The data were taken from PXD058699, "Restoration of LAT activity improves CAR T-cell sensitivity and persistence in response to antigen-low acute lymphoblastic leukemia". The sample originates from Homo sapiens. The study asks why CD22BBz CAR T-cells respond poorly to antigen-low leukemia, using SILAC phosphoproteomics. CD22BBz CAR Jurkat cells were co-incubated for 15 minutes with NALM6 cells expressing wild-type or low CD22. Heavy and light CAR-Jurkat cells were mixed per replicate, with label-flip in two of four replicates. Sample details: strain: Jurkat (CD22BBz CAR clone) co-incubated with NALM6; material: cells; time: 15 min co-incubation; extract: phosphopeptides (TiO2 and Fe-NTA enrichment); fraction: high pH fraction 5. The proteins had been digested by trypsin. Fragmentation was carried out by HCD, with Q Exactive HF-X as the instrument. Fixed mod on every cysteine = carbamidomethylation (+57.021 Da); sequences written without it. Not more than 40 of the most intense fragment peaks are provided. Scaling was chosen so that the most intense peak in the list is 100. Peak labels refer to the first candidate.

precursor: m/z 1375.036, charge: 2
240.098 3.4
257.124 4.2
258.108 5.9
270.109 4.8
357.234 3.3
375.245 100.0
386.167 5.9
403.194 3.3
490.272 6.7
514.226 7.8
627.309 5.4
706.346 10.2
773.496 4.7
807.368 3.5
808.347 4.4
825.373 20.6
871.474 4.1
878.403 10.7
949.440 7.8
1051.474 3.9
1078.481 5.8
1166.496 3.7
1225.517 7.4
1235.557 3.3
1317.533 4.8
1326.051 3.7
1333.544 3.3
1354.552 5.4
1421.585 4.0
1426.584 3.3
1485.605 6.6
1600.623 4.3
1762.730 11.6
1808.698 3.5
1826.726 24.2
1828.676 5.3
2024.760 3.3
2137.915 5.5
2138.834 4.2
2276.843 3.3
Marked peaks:
| m/z | ion |
|---|---|
| 375.245 | y3 +PPR(+6) |
| 490.272 | y4 +D |
| 706.346 | y6 +TD |
| 878.403 | y8 +GD |
| 949.440 | y9 +A |
| 1078.481 | y10 +E |
| 1225.517 | y11 +M(ox) |
| 1354.552 | y12 +E |
| 1485.605 | y13 +M |
| 1600.623 | y14 +D |
| 1826.726 | y16 +PE |
| 258.108 | b3 +AGE |
| 386.167 | b4 +Q |
| 514.226 | b5 +Q |
| 627.309 | b6 +L |
| 357.234 | y3-H2O |
| 1762.730 | y16-CH4SO |
| 1808.698 | y16-H2O |
| 2024.760 | y18-H3PO4 |
| 240.098 | b3-H2O |
| 825.373 | b8-H3PO4 |
| 1051.474 | b10-H3PO4 |
| 1166.496 | b11-H3PO4 |
| 1426.584 | b13-H3PO4 |
| 2276.843 | b21-H3PO4 |
| 1326.051 | prec-H3PO4²⁺ |
| 257.124 | internal QQ |
Proposed sequence: AGEQQLS(ph)EPEDMEM(ox)EAGDTDDPPR(+6) (almost certain, 99%)
Modified residues: phosphorylation on S7, oxidation on M14 and a heavy SILAC label on R24
Chemical formula: C99[13C]6H164N29O51PS2
Cleavages seen: 15 of 23
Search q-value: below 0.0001
Protein match: Ubiquitin carboxyl-terminal hydrolase 7 (USP7, Q93009)
Measured neutral mass: 2748.057 Da